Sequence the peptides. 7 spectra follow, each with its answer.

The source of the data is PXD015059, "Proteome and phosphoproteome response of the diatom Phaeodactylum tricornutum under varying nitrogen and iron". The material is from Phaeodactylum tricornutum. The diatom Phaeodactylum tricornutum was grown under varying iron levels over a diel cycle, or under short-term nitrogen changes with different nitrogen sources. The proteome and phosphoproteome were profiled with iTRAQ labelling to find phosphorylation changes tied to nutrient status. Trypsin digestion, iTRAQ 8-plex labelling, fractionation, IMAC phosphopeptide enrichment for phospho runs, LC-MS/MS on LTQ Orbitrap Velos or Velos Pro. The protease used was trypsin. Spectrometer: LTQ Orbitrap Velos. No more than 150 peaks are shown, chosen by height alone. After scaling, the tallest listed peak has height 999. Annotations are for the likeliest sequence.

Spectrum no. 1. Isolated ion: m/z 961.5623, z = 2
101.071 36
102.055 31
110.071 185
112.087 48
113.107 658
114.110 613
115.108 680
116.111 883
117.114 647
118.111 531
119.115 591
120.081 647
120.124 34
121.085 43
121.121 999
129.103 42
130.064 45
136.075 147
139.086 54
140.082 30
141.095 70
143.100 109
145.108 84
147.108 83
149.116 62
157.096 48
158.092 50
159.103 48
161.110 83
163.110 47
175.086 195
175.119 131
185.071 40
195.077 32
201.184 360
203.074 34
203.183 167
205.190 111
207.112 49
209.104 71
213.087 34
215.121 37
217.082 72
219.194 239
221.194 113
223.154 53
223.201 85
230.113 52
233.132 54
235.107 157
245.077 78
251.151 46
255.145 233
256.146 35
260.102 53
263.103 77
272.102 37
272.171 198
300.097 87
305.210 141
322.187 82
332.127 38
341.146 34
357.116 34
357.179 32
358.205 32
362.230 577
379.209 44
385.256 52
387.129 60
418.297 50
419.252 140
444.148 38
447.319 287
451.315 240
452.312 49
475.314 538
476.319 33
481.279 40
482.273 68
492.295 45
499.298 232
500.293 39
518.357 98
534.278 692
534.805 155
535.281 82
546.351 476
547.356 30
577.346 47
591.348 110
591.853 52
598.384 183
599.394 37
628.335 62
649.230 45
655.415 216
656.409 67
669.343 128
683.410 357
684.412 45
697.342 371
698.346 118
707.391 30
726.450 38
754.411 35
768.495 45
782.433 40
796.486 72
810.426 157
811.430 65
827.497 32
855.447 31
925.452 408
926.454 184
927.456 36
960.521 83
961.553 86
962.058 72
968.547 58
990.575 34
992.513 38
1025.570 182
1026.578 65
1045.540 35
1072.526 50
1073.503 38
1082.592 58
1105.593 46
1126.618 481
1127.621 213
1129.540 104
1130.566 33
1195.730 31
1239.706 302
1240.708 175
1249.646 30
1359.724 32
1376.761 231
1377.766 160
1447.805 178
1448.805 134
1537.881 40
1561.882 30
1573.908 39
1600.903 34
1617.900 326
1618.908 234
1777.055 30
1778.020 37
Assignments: y1 +R at 175.119, y2 +P at 272.171, y3 +L at 385.256, y4 +N at 499.298, y5 +E at 628.335, y9 at 968.547, y10 +G at 1025.570, y11 +T at 1126.618, y12 +I at 1239.706, y13 +H at 1376.761, y14 +A at 1447.805, b1 +[iTRAQ8plex]-G at 362.230, b2 +L at 475.314, b3 +A at 546.351, b4 +H at 683.410, b5 +I at 796.486, b9++ at 534.805, b10++ +L at 591.348, b13 +LEN at 1537.881, y1-NH3 at 158.092, y2-NH3 at 255.145, y4-NH3 at 482.273, y13-NH3 at 1359.724, a2 at 447.319, a3 at 518.357, a4 at 655.415, a5 at 768.495, p++ at 961.553, internal AH at 209.104, internal HI-CO at 223.154, internal HI at 251.151, internal LAH at 322.187, E immonium at 102.055, H immonium at 110.071, R-NH3 immonium at 112.087, whole tag at 305.210, reporter at 113.107, reporter at 114.110, reporter at 115.108, reporter at 116.111, reporter at 117.114, reporter at 118.111, reporter at 119.115, reporter at 121.121, y2-NH3 13C at 256.146, b2 13C at 476.319, b3 13C at 547.356, b10++ 13C at 591.853, b4 13C at 684.412, p++ 13C at 962.058, y10 13C at 1026.578, y11 13C at 1127.621, y12 13C at 1240.708, y13 13C at 1377.766, y14 13C at 1448.805
Potential peptides: {"[iTRAQ8plex]-GLAHITGGGLLENLPR": "confident, 99%"}
Calculated mass: 1921.1052 Da
Mass error: +2.5 ppm

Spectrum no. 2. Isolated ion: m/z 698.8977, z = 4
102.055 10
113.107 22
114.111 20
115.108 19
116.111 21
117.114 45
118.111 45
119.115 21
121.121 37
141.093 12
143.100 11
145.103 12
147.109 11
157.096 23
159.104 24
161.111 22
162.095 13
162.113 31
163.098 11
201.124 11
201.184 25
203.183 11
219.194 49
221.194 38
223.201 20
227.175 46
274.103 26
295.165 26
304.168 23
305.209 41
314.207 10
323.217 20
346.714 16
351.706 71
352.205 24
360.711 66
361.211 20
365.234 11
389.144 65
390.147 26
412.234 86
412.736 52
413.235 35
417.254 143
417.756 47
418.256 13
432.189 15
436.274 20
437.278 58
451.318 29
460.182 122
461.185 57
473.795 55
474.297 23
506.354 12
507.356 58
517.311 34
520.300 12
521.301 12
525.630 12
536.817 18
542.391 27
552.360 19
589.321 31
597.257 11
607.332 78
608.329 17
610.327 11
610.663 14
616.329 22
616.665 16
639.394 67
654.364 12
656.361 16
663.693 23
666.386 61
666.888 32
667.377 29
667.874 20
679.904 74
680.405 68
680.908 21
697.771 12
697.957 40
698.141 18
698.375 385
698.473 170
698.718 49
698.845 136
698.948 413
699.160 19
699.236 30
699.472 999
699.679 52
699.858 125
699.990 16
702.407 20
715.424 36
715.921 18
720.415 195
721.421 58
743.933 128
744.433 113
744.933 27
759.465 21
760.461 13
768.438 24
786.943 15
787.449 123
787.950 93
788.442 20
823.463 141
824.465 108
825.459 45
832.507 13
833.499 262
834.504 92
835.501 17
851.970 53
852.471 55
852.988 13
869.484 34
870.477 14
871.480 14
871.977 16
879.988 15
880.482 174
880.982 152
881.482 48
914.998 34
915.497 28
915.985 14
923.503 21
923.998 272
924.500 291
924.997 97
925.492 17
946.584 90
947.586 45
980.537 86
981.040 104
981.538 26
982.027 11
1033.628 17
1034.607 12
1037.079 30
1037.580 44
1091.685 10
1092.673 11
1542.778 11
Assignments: y1 +K[iTRAQ8plex] at 451.318, y2 +T at 552.360, y3 +S at 639.394, y4 +E at 768.438, y5 +T at 869.484, y7++ +GK[iTRAQ8plex] at 679.904, y8++ +A at 715.424, y9++ +G at 743.933, y10++ +S at 787.449, y11++ +E at 851.970, y12++ +G at 880.482, y13++ +S at 923.998, y13+++ at 616.329, y14++ +I at 980.537, y15++ +L at 1037.079, b2 +[iTRAQ8plex]-SQ at 520.300, b3 +S at 607.332, b4 +I at 720.415, b5 +L at 833.499, b6 +I at 946.584, y13-H2O++ at 914.998, b3-H2O at 589.321, b4-H2O at 702.407, internal SI at 201.124, internal IL at 227.175, internal SGE at 274.103, internal SIL at 314.207, E immonium at 102.055, whole tag at 305.209, reporter at 113.107, reporter at 114.111, reporter at 115.108, reporter at 116.111, reporter at 117.114, reporter at 118.111, reporter at 119.115, reporter at 121.121, y13+++ 13C at 616.665, y7++ 13C at 680.405, y7++ 13C2 at 680.908, y8++ 13C at 715.921, b4 13C at 721.421, y9++ 13C at 744.433, y9++ 13C2 at 744.933, y10++ 13C at 787.950, b5 13C at 834.504, b5 13C2 at 835.501, y11++ 13C at 852.471, y12++ 13C at 880.982, y12++ 13C2 at 881.482, y13-H2O++ 13C at 915.497, y13++ 13C at 924.500, y13++ 13C2 at 924.997, y13++ 13C3 at 925.492, b6 13C at 947.586, y14++ 13C at 981.040, y14++ 13C2 at 981.538, y15++ 13C at 1037.580
Potential peptides: {"[iTRAQ8plex]-SQSILISGESGAGK[iTRAQ8plex]TESTK[iTRAQ8plex]": "confident, 99%"}
Calculated mass: 2791.5695 Da
Mass error: -2.8 ppm

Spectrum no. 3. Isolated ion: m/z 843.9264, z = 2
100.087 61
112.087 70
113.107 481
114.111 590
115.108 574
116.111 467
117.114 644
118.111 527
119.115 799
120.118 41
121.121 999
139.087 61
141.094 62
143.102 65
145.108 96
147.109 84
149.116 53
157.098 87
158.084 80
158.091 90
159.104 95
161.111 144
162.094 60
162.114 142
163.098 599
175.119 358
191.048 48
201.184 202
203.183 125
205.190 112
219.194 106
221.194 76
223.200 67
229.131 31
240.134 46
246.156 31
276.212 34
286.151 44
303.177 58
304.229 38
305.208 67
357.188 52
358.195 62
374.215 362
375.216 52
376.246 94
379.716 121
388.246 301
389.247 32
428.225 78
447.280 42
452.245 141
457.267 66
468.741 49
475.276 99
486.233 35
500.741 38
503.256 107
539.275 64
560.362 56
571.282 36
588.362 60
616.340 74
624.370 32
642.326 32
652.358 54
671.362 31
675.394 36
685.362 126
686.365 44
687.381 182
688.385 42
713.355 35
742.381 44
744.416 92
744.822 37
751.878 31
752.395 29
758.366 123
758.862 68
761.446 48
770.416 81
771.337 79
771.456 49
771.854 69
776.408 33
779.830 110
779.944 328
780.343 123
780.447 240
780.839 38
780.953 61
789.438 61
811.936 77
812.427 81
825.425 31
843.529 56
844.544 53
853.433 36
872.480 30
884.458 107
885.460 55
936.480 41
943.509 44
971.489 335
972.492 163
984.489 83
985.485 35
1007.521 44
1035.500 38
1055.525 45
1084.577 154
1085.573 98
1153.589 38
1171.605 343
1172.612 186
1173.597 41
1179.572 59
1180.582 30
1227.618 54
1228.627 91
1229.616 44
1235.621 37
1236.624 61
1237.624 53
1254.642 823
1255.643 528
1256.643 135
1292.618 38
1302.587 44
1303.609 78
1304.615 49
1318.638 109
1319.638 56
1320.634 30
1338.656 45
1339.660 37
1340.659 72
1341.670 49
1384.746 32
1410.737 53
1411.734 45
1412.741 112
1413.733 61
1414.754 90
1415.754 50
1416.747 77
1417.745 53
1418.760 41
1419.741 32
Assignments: y1 +R at 175.119, y2 +A at 246.156, y3 +G at 303.177, y4 +A at 374.215, y5 +E at 503.256, y6 +I at 616.340, y7 +A at 687.381, y10 +SNM[Oxidation] at 1035.500, y12 +SI at 1235.621, b1 +[iTRAQ8plex]-M[Oxidation] at 452.245, b2 +S at 539.275, b3 +I at 652.358, b5 +SN at 853.433, y1-NH3 at 158.091, y2-NH3 at 229.131, y3-NH3 at 286.151, y4-NH3 at 357.188, y5-NH3 at 486.233, y8-CH4SO at 770.416, y9-CH4SO at 884.458, y10-CH4SO at 971.489, y11-CH4SO at 1084.577, y12-CH4SO at 1171.605, b3-CH4SO at 588.362, b4-CH4SO at 675.394, b5-CH4SO at 789.438, b6-CH4SO at 936.480, a3 at 624.370, R-NH3 immonium at 112.087, reporter at 113.107, reporter at 114.111, reporter at 115.108, reporter at 116.111, reporter at 117.114, reporter at 118.111, reporter at 119.115, reporter at 120.118, reporter at 121.121, y4 13C at 375.216, y7 13C at 688.385, y9-CH4SO 13C at 885.460, y10-CH4SO 13C at 972.492, y11-CH4SO 13C at 1085.573, y12-CH4SO 13C at 1172.612
Potential peptides: {"[iTRAQ8plex]-M[Oxidation]SISNM[Oxidation]AIEAGAR": "confident, 99%"}
Calculated mass: 1685.8383 Da
Mass error: -0.1 ppm

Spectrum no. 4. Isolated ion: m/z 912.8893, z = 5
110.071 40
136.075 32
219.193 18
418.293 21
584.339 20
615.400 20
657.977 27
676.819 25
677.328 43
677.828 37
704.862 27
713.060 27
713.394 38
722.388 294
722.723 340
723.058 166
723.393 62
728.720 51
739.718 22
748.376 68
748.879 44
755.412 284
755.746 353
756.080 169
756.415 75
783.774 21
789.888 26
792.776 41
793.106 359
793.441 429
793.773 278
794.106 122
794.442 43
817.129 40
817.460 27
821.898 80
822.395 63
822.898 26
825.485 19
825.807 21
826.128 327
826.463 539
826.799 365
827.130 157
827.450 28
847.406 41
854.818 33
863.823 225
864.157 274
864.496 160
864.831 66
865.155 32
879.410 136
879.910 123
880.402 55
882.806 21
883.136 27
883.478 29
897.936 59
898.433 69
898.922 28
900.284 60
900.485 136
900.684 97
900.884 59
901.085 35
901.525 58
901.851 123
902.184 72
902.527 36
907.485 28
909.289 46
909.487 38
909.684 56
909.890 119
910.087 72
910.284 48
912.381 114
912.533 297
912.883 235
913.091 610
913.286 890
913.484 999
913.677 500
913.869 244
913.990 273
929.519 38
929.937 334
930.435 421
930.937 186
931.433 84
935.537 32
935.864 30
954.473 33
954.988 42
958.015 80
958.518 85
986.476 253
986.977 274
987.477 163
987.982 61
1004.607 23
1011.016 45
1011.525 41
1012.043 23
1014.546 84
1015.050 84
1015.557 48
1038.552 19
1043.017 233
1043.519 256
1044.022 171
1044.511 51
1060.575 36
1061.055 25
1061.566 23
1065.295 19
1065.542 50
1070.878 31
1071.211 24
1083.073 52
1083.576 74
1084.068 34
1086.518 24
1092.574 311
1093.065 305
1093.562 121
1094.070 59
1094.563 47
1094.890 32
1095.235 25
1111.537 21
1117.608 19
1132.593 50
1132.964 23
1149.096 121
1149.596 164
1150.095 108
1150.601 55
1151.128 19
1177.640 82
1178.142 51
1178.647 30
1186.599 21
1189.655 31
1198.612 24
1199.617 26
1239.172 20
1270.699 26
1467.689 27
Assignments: y8 at 901.525, y13++ at 704.862, y14++ +S at 748.376, y15++ +M[Oxidation] at 821.898, y16++ +D at 879.410, y17++ +T at 929.937, y18++ +L at 986.476, y18+++ at 657.977, y19++ +I at 1043.017, y21++ +LV at 1149.096, y22++ +V at 1198.612, y24+++ +LH at 882.806, b1 +[iTRAQ8plex]-L at 418.293, b7 at 1004.607, b13++ at 900.485, b14++ +D at 958.015, b15++ +L at 1014.546, b16++ +H at 1083.073, b16+++ at 722.388, b17++ +V at 1132.593, b17+++ at 755.412, b18+++ +L at 793.106, b19+++ +V at 826.128, b20+++ +I at 863.823, y16-CH4SO++ at 847.406, y17-CH4SO++ at 897.936, y18-CH4SO++ at 954.473, y19-CH4SO++ at 1011.016, p-H2O^5 at 909.289, p-NH3^5 at 909.487, p^5 at 912.883, H immonium at 110.071, Y immonium at 136.075, b16+++ 13C at 722.723, b16+++ 13C2 at 723.058, b16+++ 13C3 at 723.393, y14++ 13C at 748.879, b17+++ 13C at 755.746, b17+++ 13C2 at 756.080, b17+++ 13C3 at 756.415, b18+++ 13C at 793.441, b18+++ 13C2 at 793.773, b18+++ 13C3 at 794.106, y15++ 13C at 822.395, y15++ 13C2 at 822.898, b19+++ 13C at 826.463, b19+++ 13C2 at 826.799, b19+++ 13C3 at 827.130, b20+++ 13C at 864.157, b20+++ 13C2 at 864.496, b20+++ 13C3 at 864.831, y16++ 13C at 879.910, y24+++ 13C at 883.136, y24+++ 13C2 at 883.478, y17-CH4SO++ 13C at 898.433, y8 13C at 902.527, p-NH3^5 13C at 909.684, p-NH3^5 13C2 at 909.890, p-NH3^5 13C3 at 910.087, p^5 13C at 913.091, p^5 13C2 at 913.286, p^5 13C3 at 913.484, y17++ 13C at 930.435, y17++ 13C2 at 930.937, y17++ 13C3 at 931.433, b14++ 13C at 958.518, y18++ 13C at 986.977, y18++ 13C2 at 987.477, y18++ 13C3 at 987.982, y19-CH4SO++ 13C at 1011.525, b15++ 13C at 1015.050, b15++ 13C2 at 1015.557, y19++ 13C at 1043.519, y19++ 13C2 at 1044.022, b16++ 13C at 1083.576, y21++ 13C at 1149.596, y21++ 13C2 at 1150.095, y21++ 13C3 at 1150.601
Potential peptides: {"[iTRAQ8plex]-LALTTAEYLAYERDLHVLVILTDM[Oxidation]SSYADALREVSAAR": "fairly confident, 90%"}
Calculated mass: 4559.3888 Da
Mass error: +4.7 ppm

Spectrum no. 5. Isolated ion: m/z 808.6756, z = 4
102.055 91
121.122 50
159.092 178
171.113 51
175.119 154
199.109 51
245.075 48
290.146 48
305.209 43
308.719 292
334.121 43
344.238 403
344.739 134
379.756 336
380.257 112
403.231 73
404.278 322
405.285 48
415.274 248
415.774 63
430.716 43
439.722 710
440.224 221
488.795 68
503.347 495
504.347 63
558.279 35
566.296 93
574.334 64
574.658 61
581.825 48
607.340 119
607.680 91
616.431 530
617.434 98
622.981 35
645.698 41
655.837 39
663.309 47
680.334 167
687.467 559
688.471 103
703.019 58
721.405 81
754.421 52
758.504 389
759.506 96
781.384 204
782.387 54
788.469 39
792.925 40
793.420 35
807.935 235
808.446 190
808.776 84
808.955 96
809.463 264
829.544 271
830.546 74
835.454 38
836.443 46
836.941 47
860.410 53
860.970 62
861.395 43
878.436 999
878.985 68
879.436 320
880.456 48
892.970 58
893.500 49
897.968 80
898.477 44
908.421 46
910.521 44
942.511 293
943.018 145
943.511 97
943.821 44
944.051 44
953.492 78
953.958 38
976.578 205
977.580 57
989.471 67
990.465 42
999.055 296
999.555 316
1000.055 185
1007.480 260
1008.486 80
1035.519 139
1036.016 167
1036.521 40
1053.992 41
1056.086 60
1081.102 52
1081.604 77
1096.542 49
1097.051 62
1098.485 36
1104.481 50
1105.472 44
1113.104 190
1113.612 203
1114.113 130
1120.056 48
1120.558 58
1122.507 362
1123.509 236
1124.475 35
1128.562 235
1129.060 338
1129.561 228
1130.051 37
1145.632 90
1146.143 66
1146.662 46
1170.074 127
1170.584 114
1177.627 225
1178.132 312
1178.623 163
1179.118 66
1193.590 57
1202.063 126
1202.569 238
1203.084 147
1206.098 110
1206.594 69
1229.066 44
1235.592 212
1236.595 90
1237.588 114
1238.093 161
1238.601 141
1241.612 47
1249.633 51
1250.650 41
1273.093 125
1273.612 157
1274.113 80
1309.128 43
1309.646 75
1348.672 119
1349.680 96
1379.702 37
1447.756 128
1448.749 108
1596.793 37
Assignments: y1 +R at 175.119, y2 +D at 290.146, y3 +L at 403.231, y4 +Y at 566.296, y5 +N at 680.334, y6 +T at 781.384, y7 +P at 878.436, y7++ at 439.722, y8 +E at 1007.480, y9 +D at 1122.507, y10 +L at 1235.592, y11 +I at 1348.672, y12 +V at 1447.756, y15++ +PHI at 897.968, y17++ +M[Oxidation]Q at 1035.519, y18++ +W at 1128.562, y19++ +M[Oxidation] at 1202.063, y20++ +A at 1237.588, y21++ +A at 1273.093, b1 +[iTRAQ8plex]-V at 404.278, b2 +V at 503.347, b3 +L at 616.431, b4 +A at 687.467, b5 +A at 758.504, b6 +A at 829.544, b7 +M[Oxidation] at 976.578, b12++ at 836.443, b13++ +I at 892.970, b14++ +V at 942.511, b15++ +I at 999.055, b17++ +LD at 1113.104, b18++ +E at 1177.627, y5-NH3 at 663.309, y7-H2O at 860.410, y7-NH3 at 861.395, y7-H2O++ at 430.716, y8-H2O at 989.471, y9-H2O at 1104.481, y16-NH3++ at 953.492, y18-NH3++ at 1120.056, y19-CH4SO++ at 1170.074, y20-NH3++ at 1229.066, internal PT-CO at 171.113, internal PT at 199.109, internal DE at 245.075, internal M[Oxidation]W at 334.121, E immonium at 102.055, W immonium at 159.092, reporter at 121.122, b1 13C at 405.285, y7++ 13C at 440.224, b2 13C at 504.347, b3 13C at 617.434, b4 13C at 688.471, b5 13C at 759.506, y6 13C at 782.387, b6 13C at 830.546, b12++ 13C at 836.941, y7 13C at 879.436, y15++ 13C at 898.477, b14++ 13C at 943.018, b7 13C at 977.580, b15++ 13C at 999.555, b15++ 13C2 at 1000.055, y8 13C at 1008.486, y17++ 13C at 1036.016, y17++ 13C2 at 1036.521, b17++ 13C at 1113.612, b17++ 13C2 at 1114.113, y18-NH3++ 13C at 1120.558, y9 13C at 1123.509, y18++ 13C at 1129.060, y18++ 13C2 at 1129.561, y19-CH4SO++ 13C at 1170.584, b18++ 13C at 1178.132, y19++ 13C at 1202.569, y10 13C at 1236.595, y20++ 13C at 1238.093, y20++ 13C2 at 1238.601, y11 13C at 1349.680, y12 13C at 1448.749
Potential peptides: {"[iTRAQ8plex]-VVLAAAM[Oxidation]WM[Oxidation]QPHIVILDEPTNYLDR": "confident, 99%"}
Calculated mass: 3230.6775 Da
Mass error: -1.3 ppm

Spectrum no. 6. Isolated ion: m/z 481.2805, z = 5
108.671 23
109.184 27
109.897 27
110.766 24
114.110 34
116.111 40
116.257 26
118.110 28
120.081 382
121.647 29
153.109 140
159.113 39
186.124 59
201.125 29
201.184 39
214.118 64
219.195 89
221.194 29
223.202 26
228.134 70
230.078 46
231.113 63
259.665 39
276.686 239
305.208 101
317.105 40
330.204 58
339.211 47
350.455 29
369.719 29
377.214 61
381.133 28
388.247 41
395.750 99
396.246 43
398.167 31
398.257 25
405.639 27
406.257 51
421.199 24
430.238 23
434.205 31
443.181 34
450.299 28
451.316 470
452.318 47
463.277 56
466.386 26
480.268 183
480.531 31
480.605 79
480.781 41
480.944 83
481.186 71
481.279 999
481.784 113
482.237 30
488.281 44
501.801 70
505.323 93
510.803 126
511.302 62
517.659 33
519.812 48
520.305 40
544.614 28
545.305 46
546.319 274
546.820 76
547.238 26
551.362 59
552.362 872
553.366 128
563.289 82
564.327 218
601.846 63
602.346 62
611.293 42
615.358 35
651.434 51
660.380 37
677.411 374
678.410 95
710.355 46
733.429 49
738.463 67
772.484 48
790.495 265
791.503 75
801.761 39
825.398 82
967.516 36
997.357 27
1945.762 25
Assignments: y1 +K[iTRAQ8plex] at 451.316, y2 +T at 552.362, y2++ at 276.686, y3 +V at 651.434, y4 +S at 738.463, b1 +[iTRAQ8plex]-T at 406.257, b2 +G at 463.277, b3 +T at 564.327, b4 +L at 677.411, b5 +L at 790.495, b3-H2O at 546.319, b5-H2O at 772.484, p^5 at 481.279, internal NV-CO at 186.124, internal NV at 214.118, internal IN at 228.134, internal ND at 230.078, internal NDS at 317.105, reporter at 114.110, reporter at 116.111, reporter at 118.110, y1 13C at 452.318, y2 13C at 553.366, b4 13C at 678.410, b5 13C at 791.503
Potential peptides: {"[iTRAQ8plex]-TGTLLFTAINVNDSVTK[iTRAQ8plex]": "confident, 99%"}
Calculated mass: 2401.3678 Da
Mass error: -0.7 ppm

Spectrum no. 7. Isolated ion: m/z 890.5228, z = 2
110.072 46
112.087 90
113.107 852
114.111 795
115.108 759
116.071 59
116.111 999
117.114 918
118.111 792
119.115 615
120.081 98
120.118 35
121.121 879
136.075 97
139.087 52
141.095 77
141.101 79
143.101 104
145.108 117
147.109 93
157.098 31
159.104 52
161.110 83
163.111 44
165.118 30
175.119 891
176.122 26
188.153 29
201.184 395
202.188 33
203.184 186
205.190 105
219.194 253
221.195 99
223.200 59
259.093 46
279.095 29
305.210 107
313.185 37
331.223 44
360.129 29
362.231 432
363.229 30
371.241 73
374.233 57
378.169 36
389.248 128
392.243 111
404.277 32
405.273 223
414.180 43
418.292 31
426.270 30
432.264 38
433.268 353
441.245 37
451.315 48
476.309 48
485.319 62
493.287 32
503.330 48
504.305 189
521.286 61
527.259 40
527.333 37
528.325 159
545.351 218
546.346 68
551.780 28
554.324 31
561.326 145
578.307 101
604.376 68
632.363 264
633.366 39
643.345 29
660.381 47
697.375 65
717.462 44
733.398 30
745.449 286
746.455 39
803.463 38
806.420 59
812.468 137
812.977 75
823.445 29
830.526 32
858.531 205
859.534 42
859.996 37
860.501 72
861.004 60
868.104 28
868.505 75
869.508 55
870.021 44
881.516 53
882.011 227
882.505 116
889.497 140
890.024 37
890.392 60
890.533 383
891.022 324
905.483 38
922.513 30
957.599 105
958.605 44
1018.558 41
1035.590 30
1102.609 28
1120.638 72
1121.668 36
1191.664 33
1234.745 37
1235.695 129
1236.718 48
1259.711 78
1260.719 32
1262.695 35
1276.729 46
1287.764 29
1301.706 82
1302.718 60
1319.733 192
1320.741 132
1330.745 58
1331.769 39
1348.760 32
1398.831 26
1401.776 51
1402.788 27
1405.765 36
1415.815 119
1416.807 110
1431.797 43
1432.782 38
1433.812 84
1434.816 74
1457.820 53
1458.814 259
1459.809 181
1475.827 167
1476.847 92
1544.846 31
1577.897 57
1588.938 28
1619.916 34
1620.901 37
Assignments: y1 +R at 175.119, y2 +R at 331.223, y3 +T at 432.264, y4 +I at 545.351, y5 +D at 660.381, y6 +Y at 823.445, y7 +V at 922.513, y8 +L at 1035.590, y11 +GAL at 1276.729, b1 +[iTRAQ8plex]-G at 362.231, b2 +A at 433.268, b3 +A at 504.305, b4 +G at 561.326, b5 +A at 632.363, b6 +L at 745.449, b7 +L at 858.531, b8 +V at 957.599, b10 +YD at 1235.695, b11 +I at 1348.760, b13++ +TR at 803.463, y4-H2O at 527.333, y4-NH3 at 528.325, y5-NH3 at 643.345, y6-NH3 at 806.420, y7-NH3 at 905.483, y8-NH3 at 1018.558, y11-NH3 at 1259.711, y13-NH3 at 1401.776, b11-H2O at 1330.745, b12-H2O at 1431.797, a2 at 405.273, a3 at 476.309, p-H2O++ at 881.516, p-NH3++ at 882.011, internal YD at 279.095, internal AGAL at 313.185, internal ITR at 371.241, R-NH3 immonium at 112.087, Y immonium at 136.075, whole tag at 305.210, reporter at 113.107, reporter at 114.111, reporter at 115.108, reporter at 116.111, reporter at 117.114, reporter at 118.111, reporter at 119.115, reporter at 120.118, reporter at 121.121, y1 13C at 176.122, b5 13C at 633.366, b6 13C at 746.455, b7 13C at 859.534, p-NH3++ 13C at 882.505, b8 13C at 958.605, y11-NH3 13C at 1260.719, y13-NH3 13C at 1402.788
Potential peptides: {"[iTRAQ8plex]-GAAGALLVYDITRR": "confident, 99%"}
Calculated mass: 1779.0310 Da
Mass error: +0.0 ppm